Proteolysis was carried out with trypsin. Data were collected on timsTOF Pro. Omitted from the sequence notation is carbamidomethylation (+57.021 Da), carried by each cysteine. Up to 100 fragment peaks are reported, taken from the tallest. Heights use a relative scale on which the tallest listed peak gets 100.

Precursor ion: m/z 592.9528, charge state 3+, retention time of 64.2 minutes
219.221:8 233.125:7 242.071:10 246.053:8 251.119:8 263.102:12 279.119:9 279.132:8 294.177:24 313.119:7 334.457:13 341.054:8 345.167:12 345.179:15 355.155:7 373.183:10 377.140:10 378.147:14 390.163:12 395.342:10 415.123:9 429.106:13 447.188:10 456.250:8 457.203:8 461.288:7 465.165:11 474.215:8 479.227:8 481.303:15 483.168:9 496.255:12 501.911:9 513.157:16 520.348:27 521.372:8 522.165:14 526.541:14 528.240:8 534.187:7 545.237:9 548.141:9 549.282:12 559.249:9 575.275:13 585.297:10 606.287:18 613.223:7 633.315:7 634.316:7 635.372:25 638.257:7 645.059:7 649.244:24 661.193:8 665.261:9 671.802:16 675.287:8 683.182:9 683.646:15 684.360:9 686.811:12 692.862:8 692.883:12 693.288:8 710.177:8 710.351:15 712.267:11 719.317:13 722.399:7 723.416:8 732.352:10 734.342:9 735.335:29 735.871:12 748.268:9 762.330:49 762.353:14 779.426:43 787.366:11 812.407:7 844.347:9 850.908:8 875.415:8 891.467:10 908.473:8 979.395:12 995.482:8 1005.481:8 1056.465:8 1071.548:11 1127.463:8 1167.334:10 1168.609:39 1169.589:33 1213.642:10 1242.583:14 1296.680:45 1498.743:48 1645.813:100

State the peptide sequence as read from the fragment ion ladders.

The precursor ion (m/z 592.9528, charge 3+) has a neutral mass of 1775.837 Da.

y ladder, starting at 19.018 for water plus a proton, read from the C-terminus:
y2 294.177: +275.159 = a gap that may be F + K (this step gives no order)
y4 520.348: +226.171 = a mass that would fit L/I + L/I
y5 635.372: +115.024 = D
y6 722.399: +87.027 = S
y7 779.426: +57.027 = G
y8 908.473: +129.047 = E
y9 1071.548: +163.075 = Y
y10 1168.609: +97.061 = P
y? 1645.813: +477.204 = a gap of unknown composition
Step from the final y ion to the whole peptide (MH+): 131.03 = M

Result: M<gap 477.204>PYEGSD<gap 226.171><gap 275.159>, incomplete where a mass is shown.

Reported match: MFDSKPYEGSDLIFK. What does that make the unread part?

477.204 Da is FDSK, whose residues add up to 477.222.
226.171 Da is LI, whose residues add up to 226.168.
275.159 Da is FK, whose residues add up to 275.163.
Total: 1775.844 Da calculated, 1775.837 Da from the precursor.

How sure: firm, 99%
Ions assigned: 1645.813 is y14, 1498.743 is y13, 1296.680 is y11, 779.426 is y7, 1168.609 is y10, 520.348 is y4, 635.372 is y5, 649.244 is internal PYEGSD, 294.177 is y2, 390.163 is internal PYE, 1071.548 is y9, 447.188 is internal PYEG, 279.119 is b2, 908.473 is y8, 251.119 is a2, 722.399 is y6